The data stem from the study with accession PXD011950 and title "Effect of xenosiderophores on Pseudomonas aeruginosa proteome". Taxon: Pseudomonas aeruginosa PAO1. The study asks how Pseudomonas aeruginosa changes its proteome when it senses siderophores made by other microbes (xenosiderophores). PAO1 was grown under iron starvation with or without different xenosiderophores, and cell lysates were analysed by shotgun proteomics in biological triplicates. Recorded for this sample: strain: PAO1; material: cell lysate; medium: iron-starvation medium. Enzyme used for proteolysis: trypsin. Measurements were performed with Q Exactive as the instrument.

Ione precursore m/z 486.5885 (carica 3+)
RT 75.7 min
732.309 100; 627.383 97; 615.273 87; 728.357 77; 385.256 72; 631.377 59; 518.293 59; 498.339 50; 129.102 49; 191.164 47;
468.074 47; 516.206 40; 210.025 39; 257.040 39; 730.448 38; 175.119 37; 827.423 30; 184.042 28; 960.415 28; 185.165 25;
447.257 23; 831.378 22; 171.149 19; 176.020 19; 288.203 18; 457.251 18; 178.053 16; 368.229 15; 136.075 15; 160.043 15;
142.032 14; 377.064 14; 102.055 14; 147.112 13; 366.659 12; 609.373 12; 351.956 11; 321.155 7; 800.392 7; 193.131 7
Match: TRQAC[Carbamidomethyl]DVELPLR (confidence 99%)
Precursor error: -1.4 ppm | Share of listed intensity explained: 38% | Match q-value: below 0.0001 | Protein: PvdL (pvdL, Q9I157) | Measured neutral mass: 1456.744 Da | Order not shown by the fragments: T1-A4, C5-D6
Peaks accounted for:
- 175.119: y1
- 288.203: y2
- 385.256: y3
- 193.131: y3^2
- 498.339: y4
- 627.383: y5
- 457.251: b4
- 732.309: b6
- 366.659: b6^2
- 831.378: b7
- 960.415: b8
- 368.229: y3-NH3
- 609.373: y5-H2O
- 102.055: imm. E